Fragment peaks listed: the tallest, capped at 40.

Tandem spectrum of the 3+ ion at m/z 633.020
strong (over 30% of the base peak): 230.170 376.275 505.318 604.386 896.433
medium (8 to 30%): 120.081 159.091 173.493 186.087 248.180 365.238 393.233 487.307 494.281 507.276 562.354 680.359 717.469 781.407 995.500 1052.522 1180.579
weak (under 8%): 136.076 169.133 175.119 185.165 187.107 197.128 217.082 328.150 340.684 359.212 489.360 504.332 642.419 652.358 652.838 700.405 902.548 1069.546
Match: (tmt)-YTWTDVGQLVEK(tmt)
Reliability: very high, 99%
PTMs: a TMT 6/10/11-plex tag on the N-terminus and a TMT 6/10/11-plex tag on K12 | Molecular formula: C82[13C]8H139N17[15N]2O25 | Explained intensity: 78% | Bond coverage: 11 of 11 | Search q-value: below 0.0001 | Order taken from the database: none
Labelled peaks:
136.076	immonium Y
159.091	immonium W
186.087	internal GQ
217.082	internal TD
230.170	whole tag
365.238	a(1)
376.275	y(1)
393.233	b(1)
487.307	y(2)-H2O
494.281	b(2)
505.318	y(2)
604.386	y(3)
652.358	a(3)
680.359	b(3)
717.469	y(4)
781.407	b(4)
896.433	b(5)
902.548	y(6)
995.500	b(6)
1052.522	b(7)
1180.579	b(8)

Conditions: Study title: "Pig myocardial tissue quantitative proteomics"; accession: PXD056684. The sample was sourced from Sus scrofa domesticus. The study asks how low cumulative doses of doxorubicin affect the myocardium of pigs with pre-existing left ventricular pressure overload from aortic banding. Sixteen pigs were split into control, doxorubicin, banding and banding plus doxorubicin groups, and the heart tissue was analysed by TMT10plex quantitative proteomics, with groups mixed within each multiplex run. Experimental condition: strain: Large White; material: myocardial tissue. Digestion was done with trypsin. For these measurements the instrument was Orbitrap Fusion and fragmentation was done by HCD.